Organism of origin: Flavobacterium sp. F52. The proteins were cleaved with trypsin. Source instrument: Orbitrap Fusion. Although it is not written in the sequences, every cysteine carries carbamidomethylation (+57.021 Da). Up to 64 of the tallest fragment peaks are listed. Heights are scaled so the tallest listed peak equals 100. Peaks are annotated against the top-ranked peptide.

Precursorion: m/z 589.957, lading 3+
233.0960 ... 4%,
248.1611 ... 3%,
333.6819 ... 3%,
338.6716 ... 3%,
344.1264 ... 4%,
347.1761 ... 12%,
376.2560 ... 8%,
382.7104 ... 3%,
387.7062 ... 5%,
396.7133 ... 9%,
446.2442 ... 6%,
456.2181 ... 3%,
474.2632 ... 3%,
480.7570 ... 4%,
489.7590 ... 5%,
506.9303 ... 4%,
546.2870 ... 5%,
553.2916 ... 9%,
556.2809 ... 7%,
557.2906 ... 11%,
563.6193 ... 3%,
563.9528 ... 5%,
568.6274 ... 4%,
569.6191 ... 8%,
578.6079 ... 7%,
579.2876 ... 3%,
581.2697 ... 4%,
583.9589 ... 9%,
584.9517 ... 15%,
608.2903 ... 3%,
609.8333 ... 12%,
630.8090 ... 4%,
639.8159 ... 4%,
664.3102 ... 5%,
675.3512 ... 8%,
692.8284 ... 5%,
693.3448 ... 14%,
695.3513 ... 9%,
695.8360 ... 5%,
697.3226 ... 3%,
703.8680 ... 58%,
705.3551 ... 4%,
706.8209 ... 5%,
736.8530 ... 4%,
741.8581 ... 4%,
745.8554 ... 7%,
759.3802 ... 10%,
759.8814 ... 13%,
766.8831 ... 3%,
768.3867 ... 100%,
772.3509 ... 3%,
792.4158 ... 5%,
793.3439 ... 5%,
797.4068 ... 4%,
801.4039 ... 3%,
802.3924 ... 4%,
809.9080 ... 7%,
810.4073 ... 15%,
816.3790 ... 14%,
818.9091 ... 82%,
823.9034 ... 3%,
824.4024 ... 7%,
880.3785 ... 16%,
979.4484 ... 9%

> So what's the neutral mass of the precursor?
It comes to 1766.849 Da, via (m/z − 1.00728) × 3.

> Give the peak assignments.
233.0960 -> b2, 248.1611 -> y2, 344.1264 -> b3-18, 376.2560 -> y3, 474.2632 -> y4-17, 553.2916 -> y9^2, 583.9589 -> precursor-18^3, 609.8333 -> y10^2, 675.3512 -> y11^2, 695.3513 -> y12-17^2, 703.8680 -> y12^2, 759.3802 -> y13-18^2, 759.8814 -> y13-17^2, 768.3867 -> y13^2, 809.9080 -> y14-18^2, 810.4073 -> y14-17^2, 818.9091 -> y14^2

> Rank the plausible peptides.
1. MTEGMIIRDETDKTK, very high
Likely interfering peptide: HTIFGHVVSGM(+15.99)DNVNK (3+, m/z 590.96): 556.2809 -> b5, 693.3448 -> b6, 792.4158 -> b7, 793.3439 -> y7, 880.3785 -> y8, 979.4484 -> y9